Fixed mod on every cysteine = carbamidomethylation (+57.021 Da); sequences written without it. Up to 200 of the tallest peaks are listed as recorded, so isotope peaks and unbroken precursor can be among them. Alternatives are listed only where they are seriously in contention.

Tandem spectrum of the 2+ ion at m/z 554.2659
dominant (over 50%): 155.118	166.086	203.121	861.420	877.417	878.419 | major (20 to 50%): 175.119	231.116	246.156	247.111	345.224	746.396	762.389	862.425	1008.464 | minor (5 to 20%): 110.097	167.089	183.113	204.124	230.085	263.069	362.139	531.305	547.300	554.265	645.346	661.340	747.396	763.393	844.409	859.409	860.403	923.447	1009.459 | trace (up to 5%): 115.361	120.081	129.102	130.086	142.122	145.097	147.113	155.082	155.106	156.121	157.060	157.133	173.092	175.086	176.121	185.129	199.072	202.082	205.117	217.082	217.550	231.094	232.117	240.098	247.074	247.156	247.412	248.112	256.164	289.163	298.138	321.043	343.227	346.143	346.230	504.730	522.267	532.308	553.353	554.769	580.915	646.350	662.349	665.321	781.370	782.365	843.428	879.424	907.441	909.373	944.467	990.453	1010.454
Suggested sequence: VM[Oxidation]DTNWVAR, probability 99%
Modified residues: oxidation on M2
Error: -0.6 ppm
Taxon: Homo sapiens
Precursor neutral mass: 1106.517 Da
Annotation: {"175.119": "y1", "176.121": "y1 isotope", "183.113": "b2-CH4SO", "246.156": "y2", "247.111": "b2", "248.112": "b2 isotope", "298.138": "b3-CH4SO", "345.224": "y3", "346.230": "y3 isotope", "362.139": "b3", "504.730": "y8++", "522.267": "precursor-CH4SO++", "531.305": "y4", "532.308": "y4 isotope", "554.265": "precursor++", "554.769": "precursor++ isotope", "645.346": "y5", "646.350": "y5 isotope", "746.396": "y6", "747.396": "y6 isotope", "861.420": "y7", "862.425": "y7 isotope", "990.453": "y8-H2O", "1008.464": "y8", "1009.459": "y8 isotope", "1010.454": "y8 2nd isotope"}

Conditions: Material from Homo sapiens was analysed. The digest was prepared with trypsin. The technique used to fragment the peptides was HCD.